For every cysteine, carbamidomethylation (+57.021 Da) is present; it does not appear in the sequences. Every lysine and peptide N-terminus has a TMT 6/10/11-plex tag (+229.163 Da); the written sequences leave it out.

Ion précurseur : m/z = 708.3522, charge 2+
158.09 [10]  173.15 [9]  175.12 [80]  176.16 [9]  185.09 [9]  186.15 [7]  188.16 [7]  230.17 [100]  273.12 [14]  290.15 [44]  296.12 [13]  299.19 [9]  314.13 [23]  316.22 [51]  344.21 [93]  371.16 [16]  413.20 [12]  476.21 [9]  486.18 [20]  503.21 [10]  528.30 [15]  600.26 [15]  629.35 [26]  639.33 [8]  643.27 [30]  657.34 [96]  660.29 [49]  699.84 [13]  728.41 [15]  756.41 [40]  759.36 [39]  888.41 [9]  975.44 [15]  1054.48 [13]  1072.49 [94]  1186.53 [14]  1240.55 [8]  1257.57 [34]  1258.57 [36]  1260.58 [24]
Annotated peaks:
175.12: y(1)
290.15: y(2)
476.21: y(4)
660.29: y(6)
759.36: y(7)
888.41: y(8)
975.44: y(9)
1072.49: y(10)
344.21: b(1)
528.30: b(3)
657.34: b(4)
756.41: b(5)
158.09: y(1)-NH3
273.12: y(2)-NH3
643.27: y(6)-NH3
1054.48: y(10)-H2O
639.33: b(4)-H2O
316.22: a(1)
629.35: a(4)
728.41: a(5)
699.84: p-NH3^2
185.09: int. PS
296.12: int. PSE-H2O
314.13: int. PSE
371.16: int. PSGE
413.20: int. PSEV
486.18: int. PSGED
230.17: intact tag
Likeliest peptide: NPSEVPSGEDR (prob. 99%)
Modifications: only the fixed ones | Theoretical neutral mass: 1414.6891 Da | Precursor error: +0.5 ppm | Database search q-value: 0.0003 | Protein's organism: Rattus norvegicus

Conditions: The sample was prepared from Rattus norvegicus. Experimental condition: material: whole brain. Cleavage enzyme: trypsin. Peptides were fragmented with HCD and the spectra were recorded on Orbitrap Fusion.